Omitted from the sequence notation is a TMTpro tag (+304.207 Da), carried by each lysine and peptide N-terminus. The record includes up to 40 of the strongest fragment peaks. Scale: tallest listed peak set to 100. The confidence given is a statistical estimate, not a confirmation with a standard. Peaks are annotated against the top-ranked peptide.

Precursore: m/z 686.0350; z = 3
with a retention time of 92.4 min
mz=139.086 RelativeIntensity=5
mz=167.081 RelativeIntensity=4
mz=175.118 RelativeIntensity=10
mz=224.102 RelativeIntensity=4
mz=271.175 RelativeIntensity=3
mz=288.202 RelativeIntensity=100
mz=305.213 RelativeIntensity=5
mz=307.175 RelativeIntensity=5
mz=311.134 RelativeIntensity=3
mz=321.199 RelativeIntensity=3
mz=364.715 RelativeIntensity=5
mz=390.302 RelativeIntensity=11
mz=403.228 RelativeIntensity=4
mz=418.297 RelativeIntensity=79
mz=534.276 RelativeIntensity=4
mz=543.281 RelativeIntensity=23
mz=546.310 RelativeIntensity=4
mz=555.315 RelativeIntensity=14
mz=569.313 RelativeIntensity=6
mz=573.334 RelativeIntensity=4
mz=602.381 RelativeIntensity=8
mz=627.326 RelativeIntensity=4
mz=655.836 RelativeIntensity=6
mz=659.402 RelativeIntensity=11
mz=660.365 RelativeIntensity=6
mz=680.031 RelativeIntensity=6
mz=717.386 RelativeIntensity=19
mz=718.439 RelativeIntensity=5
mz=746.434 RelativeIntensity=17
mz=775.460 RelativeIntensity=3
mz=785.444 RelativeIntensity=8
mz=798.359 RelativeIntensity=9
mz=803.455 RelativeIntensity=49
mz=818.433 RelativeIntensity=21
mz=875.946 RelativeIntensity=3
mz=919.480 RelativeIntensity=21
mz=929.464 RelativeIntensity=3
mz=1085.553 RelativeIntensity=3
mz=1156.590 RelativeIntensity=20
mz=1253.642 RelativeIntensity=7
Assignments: 175.118 = y1, 288.202 = y2, 403.228 = y3, 573.334 = y5, 660.365 = y6, 717.386 = y7, 818.433 = y8, 919.480 = y9, 1085.553 = y11, 543.281 = y11(2+), 1156.590 = y12, 1253.642 = y13, 627.326 = y13(2+), 655.836 = y14(2+), 418.297 = b1, 602.381 = b3, 659.402 = b4, 746.434 = b5, 803.455 = b6, 271.175 = y2-NH3, 534.276 = y11-H2O(2+), 785.444 = b6-H2O, 390.302 = a1, 718.439 = a5, 775.460 = a6, 680.031 = precursor-H2O(3+), 139.086 = int(S[-18.0106]P-CO), 167.081 = int(S[-18.0106]P), 305.213 = intact tag
Candidate: LPSGSGPAS[-18.0106]PTTGSAVDIR [probable]
Formula: C82[13C]7H147N23[15N]2O30
Mass error: -4.3 ppm
Backbone bonds with an ion: 15 of 18

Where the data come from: Sample conditions: fraction: 7. Digest: trypsin. Peptides were fragmented with HCD.